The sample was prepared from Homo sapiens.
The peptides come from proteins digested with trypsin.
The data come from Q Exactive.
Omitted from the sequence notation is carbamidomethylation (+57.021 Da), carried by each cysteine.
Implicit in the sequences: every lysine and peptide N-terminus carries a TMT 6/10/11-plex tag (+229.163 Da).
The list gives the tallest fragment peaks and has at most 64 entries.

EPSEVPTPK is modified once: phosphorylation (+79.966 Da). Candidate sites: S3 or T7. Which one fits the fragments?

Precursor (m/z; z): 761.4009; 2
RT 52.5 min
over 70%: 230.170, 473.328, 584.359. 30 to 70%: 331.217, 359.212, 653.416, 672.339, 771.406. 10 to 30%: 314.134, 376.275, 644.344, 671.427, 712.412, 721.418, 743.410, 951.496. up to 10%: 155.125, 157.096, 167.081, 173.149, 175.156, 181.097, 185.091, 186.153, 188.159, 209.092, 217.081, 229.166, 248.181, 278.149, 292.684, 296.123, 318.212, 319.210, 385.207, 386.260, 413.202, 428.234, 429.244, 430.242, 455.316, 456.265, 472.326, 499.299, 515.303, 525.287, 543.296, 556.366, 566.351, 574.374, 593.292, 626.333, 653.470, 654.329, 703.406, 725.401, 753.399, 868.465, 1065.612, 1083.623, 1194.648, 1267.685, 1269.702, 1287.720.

Take b3 at 543.296, b4 at 672.339 and b5 at 771.406: this evidence fits T7 and not S3. The position is T7, as in EPSEVPT(ph)PK.

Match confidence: confident
Peak labels: 157.096 (internal-PS-CO), 167.081 (internal-PS-H2O), 185.091 (internal-PS), 217.081 (internal-SE), 230.170 (whole tag), 296.123 (internal-PSE-H2O), 314.134 (internal-PSE), 331.217 (a1), 359.212 (b1), 376.275 (y1), 413.202 (internal-PSEV), 455.316 (y2-H2O), 456.265 (b2), 473.328 (y2), 515.303 (a3), 525.287 (b3-H2O), 543.296 (b3), 556.366 (y3-H3PO4), 644.344 (a4), 653.416 (y4-H3PO4), 654.329 (b4-H2O), 672.339 (b4), 712.412 (p-H3PO4 2+), 743.410 (a5), 753.399 (b5-H2O), 771.406 (b5), 868.465 (b6), 951.496 (b7-H3PO4), 1065.612 (y8-H3PO4)